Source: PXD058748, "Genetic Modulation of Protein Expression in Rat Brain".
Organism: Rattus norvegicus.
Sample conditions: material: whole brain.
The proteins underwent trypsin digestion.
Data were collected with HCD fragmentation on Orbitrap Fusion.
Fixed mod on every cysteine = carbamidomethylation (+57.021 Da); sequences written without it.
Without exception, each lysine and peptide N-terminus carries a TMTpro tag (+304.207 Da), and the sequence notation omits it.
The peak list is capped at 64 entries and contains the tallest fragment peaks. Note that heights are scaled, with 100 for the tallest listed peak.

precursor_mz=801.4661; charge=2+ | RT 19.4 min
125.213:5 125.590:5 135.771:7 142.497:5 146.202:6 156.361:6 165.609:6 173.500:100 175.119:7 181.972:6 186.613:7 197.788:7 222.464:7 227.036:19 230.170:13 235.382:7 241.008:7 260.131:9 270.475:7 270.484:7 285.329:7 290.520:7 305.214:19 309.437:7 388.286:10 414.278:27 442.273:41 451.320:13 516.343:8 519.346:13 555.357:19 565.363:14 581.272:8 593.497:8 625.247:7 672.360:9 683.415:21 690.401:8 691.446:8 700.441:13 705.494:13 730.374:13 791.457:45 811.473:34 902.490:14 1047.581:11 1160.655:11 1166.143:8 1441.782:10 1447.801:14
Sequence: HLQQPENK, 98%
Precursor error: -0.4 ppm
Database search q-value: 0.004
Precursor neutral mass: 1600.918 Da
Residues the ladder does not order: P5-E6
Annotation: whole tag at 305.214, a1 at 414.278, b1 at 442.273, y1 at 451.320, b2 at 555.357, y2 at 565.363, b3 at 683.415, y4 at 791.457, b4 at 811.473, y5-NH3 at 902.490, y6 at 1047.581, y7 at 1160.655